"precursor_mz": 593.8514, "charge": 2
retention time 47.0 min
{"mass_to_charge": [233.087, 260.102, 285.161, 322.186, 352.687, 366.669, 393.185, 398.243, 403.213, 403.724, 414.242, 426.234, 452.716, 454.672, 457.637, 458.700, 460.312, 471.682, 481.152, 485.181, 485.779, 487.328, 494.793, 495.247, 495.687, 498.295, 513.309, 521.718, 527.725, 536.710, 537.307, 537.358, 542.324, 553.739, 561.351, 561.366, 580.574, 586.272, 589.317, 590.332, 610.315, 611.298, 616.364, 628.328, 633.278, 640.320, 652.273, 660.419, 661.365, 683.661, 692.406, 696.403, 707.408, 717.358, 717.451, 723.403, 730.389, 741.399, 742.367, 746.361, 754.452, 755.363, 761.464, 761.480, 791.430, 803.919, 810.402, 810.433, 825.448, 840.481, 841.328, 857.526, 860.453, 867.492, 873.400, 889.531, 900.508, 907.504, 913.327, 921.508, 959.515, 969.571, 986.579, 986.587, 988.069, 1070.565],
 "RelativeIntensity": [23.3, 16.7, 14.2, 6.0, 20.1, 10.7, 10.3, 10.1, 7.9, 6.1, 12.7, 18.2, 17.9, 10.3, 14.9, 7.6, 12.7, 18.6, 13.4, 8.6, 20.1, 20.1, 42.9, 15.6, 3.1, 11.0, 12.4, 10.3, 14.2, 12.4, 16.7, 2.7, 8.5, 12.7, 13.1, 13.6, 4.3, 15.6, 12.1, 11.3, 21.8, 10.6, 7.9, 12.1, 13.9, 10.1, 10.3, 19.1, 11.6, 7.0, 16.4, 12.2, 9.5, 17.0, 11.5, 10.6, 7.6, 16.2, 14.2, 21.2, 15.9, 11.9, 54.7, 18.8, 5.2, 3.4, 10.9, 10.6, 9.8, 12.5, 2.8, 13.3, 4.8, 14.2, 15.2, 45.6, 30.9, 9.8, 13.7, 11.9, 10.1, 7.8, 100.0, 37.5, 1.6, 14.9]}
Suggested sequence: LSPQTVTTIVK - very high, 99%
Modifications: none
Molecular formula: C53H95N13O17
Share of listed intensity explained: 16%
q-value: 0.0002
Source protein: Grancalcin (GCA, F1N7I6)
Protein's organism: Bos taurus
Observed mass: 1185.688 Da
Identified fragments: 460.312: y4+; 561.366: y5+; 660.419: y6+; 761.480: y7+; 889.531: y8+; 986.587: y9+; 537.307: y10++; 426.234: b4+; 969.571: y9-NH3+; 810.433: b8-H2O+

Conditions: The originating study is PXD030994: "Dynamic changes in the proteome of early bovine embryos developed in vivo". The material is from Bos taurus. Embryo pools lysed, reduced, alkylated and Trypsin/LysC digested with PreOmics iST kit; one embryo-equivalent (~300 ng) on Aurora C18 nanoLC column, 120 min gradient, timsTOF Pro DDA-PASEF; spectral counting quantification. Recorded for this sample: strain: Holstein (donor dams); material: pooled embryos; setting: developed in vivo; time: 8-12 cell stage. Digestion enzyme: trypsin. Instrument: timsTOF Pro.